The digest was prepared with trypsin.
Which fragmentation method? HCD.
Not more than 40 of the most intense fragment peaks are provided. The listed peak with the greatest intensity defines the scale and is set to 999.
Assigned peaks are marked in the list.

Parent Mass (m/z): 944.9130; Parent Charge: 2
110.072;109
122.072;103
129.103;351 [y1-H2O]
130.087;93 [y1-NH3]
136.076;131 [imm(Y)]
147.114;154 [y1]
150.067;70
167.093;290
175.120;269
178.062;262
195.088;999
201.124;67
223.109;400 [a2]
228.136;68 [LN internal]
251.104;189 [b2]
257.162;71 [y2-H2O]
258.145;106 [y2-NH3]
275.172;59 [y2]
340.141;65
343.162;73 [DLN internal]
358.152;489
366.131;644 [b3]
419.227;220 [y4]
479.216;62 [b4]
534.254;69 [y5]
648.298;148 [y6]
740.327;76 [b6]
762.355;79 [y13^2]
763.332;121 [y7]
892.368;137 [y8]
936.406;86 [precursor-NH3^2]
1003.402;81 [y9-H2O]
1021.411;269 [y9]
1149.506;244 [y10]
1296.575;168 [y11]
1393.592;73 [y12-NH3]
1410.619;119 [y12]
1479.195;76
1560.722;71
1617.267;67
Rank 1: SYDLNFKEEN(+0.98)NDGSQK (95%)
Formula: C79H117N21O33
Error: -0.4 ppm
Cleavages seen: 13 of 15
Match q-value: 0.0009
Precursor neutral mass: 1887.811 Da
Order taken from the database: S1-Y2, G13-S14